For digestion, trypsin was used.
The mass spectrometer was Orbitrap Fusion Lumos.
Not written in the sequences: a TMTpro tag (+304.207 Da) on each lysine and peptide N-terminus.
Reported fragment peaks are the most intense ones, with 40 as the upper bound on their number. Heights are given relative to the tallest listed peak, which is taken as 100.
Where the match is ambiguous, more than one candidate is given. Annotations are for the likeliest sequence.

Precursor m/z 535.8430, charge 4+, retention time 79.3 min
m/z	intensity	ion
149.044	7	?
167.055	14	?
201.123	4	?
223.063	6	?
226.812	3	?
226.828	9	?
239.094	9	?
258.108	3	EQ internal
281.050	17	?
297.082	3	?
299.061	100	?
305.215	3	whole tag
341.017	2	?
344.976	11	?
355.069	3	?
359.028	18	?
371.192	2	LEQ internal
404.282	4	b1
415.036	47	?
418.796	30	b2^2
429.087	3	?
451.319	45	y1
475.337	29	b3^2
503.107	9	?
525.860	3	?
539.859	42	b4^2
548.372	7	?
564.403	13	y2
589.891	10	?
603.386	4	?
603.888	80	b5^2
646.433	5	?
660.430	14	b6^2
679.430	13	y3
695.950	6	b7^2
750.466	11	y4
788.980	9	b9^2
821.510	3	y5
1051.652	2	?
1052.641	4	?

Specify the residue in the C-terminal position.
It is lysine (K).

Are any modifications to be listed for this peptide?
None.

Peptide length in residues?
Residue count: 11.

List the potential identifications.
VKLEQIAADIK, probability 0.99